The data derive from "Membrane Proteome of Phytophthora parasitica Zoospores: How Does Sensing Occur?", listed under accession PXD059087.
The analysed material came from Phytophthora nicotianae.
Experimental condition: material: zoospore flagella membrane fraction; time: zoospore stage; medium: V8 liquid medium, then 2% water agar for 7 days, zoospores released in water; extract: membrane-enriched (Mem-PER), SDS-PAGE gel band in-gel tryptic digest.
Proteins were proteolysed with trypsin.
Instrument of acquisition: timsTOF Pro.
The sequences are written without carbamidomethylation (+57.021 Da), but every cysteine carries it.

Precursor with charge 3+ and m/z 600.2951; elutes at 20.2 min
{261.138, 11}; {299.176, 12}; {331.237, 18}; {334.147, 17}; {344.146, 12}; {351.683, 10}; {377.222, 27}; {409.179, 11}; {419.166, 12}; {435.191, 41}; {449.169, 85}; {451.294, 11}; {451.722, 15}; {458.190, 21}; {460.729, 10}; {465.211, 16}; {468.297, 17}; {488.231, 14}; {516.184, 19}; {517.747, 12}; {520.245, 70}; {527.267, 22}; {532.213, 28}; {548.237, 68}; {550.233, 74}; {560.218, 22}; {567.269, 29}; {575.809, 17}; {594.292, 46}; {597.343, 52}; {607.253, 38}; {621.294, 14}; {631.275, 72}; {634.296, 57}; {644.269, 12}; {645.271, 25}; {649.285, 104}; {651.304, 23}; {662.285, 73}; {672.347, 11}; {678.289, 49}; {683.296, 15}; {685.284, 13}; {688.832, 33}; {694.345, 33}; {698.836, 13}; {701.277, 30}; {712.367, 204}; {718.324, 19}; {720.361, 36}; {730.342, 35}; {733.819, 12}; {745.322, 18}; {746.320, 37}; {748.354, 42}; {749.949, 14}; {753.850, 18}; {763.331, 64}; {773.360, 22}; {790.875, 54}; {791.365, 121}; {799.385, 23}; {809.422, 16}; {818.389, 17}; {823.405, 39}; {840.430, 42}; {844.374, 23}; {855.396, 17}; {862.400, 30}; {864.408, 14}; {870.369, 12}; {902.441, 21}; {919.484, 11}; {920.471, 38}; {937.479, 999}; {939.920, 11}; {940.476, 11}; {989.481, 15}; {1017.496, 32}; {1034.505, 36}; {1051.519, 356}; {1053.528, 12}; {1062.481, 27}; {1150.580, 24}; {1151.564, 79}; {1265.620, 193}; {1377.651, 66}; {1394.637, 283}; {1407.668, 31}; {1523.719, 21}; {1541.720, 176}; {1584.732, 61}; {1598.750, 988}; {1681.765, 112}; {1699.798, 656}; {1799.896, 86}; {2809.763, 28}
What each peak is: 937.479 y8+, 1598.750 y14+, 1699.798 y15+, 1051.519 y9+, 1394.637 y12+, 712.367 y6+, 1265.620 y11+, 1541.720 y13+, 791.365 y14-NH3++, 1681.765 y15-H2O+, 649.285 b6+, 449.169 GFQ[Deamidated]D internal, 631.275 b6-H2O+, 1377.651 y12-NH3+, 790.875 y14-H2O++, 597.343 y5+, 678.289 PQDEHA internal, 594.292 precursor-H2O+++, 748.354 b7+, 840.430 y7+, 435.191 TGFQ[Deamidated] internal, 823.405 y7-NH3+, 607.253 PQDEH internal, 1034.505 y9-NH3+, 720.361 a7+, 730.342 b7-H2O+, 688.832 y12-H2O++, 694.345 y6-H2O+, 862.400 b8+, 567.269 y15+++, 1150.580 y10+, 844.374 b8-H2O+, 1523.719 y13-H2O+, 458.190 Q[Deamidated]DVN internal, 331.237 y3+, 468.297 y4+, 575.809 y10++, 621.294 a6+, 517.747 y9-NH3++, 344.146 Q[Deamidated]DV internal, 299.176 y5++, 919.484 y8-H2O+, 460.729 y8-NH3++
Peptide: VTGFQ[Deamidated]DVNPQDEHALK
Probability correct: 0.80